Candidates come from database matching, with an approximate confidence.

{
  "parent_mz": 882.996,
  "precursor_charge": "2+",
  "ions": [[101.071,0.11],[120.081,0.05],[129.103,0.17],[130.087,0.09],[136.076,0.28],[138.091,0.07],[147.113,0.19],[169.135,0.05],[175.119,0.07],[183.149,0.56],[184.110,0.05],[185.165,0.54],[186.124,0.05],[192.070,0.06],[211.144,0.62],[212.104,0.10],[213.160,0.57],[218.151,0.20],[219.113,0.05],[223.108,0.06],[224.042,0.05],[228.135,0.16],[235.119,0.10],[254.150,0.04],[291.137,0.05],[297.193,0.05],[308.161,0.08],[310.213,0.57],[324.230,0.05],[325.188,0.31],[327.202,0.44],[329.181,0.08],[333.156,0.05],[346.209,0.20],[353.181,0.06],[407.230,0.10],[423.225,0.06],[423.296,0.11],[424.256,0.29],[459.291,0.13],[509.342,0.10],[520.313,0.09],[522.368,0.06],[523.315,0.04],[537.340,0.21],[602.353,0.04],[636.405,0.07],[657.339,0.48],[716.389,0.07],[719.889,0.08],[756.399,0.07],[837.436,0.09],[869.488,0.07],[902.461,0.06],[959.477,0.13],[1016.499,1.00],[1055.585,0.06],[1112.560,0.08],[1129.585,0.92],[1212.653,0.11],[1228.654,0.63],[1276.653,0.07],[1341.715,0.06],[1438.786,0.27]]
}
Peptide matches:
#1 VLNPIVIGNENE[Methyl]IQAK [0.90]
Mods: methylation on E12
Elemental formula: C78H133N21O25
Theoretical neutral mass: 1763.9781 Da
Share of listed intensity explained: 79%
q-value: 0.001
Protein match: Phosphate acetyltransferase (pta, P39646)
Protein positions: 41-56
Stretches of unproven order: V1-L2, N9-E10
Marked peaks:
147.113,y1+
218.151,y2+
346.209,y3+
459.291,y4+
602.353,y5+
716.389,y6+
959.477,y8+
1016.499,y9+
1129.585,y10+
1228.654,y11+
1438.786,y13+
719.889,y13++
213.160,b2+
327.202,b3+
424.256,b4+
537.340,b5+
636.405,b6+
129.103,y1-H2O+
130.087,y1-NH3+
329.181,y3-NH3+
1112.560,y10-NH3+
407.230,b4-NH3+
520.313,b5-NH3+
185.165,a2+
509.342,a5+
183.149,internal PI-CO
184.110,internal NP-CO
211.144,internal PI
212.104,internal NP
228.135,internal LN
310.213,internal PIV
325.188,internal LNP
423.296,internal PIVI
101.071,Imm-Q

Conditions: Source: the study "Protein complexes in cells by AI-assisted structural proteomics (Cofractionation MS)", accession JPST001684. Taxonomy: Bacillus subtilis subsp. subtilis str. 168. Recorded for this sample: strain: 168. Proteolysis was carried out with trypsin. Spectra were acquired on Q Exactive.